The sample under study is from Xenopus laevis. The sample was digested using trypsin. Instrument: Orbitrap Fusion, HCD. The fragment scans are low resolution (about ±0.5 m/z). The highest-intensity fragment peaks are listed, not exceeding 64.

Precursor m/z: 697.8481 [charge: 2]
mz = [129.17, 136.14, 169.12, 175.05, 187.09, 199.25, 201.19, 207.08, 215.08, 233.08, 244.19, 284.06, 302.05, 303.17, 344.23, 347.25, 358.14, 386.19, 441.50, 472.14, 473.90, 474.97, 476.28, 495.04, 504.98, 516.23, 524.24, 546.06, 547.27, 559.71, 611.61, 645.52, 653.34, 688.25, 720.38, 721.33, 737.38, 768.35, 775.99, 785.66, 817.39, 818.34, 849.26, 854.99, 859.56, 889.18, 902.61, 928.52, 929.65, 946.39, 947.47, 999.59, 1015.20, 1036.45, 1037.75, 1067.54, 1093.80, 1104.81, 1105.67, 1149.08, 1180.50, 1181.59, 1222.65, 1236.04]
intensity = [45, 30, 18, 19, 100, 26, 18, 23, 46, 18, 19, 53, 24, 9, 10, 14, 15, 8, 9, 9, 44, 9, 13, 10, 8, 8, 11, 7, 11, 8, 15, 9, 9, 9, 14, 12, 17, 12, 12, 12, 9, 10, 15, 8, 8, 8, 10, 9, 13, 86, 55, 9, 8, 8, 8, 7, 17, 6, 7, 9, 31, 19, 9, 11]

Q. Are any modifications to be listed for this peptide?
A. Modifications to report: none.

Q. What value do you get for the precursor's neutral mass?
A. In daltons, 1393.682, from (m/z − 1.00728) × 2.

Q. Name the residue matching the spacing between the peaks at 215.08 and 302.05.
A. The separation is 86.97, consistent with serine (S) at residue mass 87.03.

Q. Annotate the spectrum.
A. [(347.25, "y3+ +SLK"), (476.28, "y4+ +E"), (720.38, "y6+ +ML"), (849.26, "y7+ +E"), (946.39, "y8+ +P"), (473.90, "y8++"), (547.27, "y9++ +F"), (1180.50, "y10+ +S"), (215.08, "b2+ +DV"), (302.05, "b3+ +S"), (546.06, "b5+ +FP"), (129.17, "y1-H2O+"), (284.06, "b3-H2O+"), (187.09, "a2+"), (947.47, "y8+ M+1"), (1181.59, "y10+ M+1")]

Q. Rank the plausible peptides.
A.
1) DVSFPEMLESLK - 99%

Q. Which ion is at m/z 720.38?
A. The identity of the m/z 720.38 peak is y6+: the last 6 residues (MLESLK), charge 1+.

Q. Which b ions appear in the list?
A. b2, b3 and b5.

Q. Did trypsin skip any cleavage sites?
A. No site was missed.

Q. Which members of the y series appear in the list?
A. y3, y4, y6, y7, y8, y9 and y10.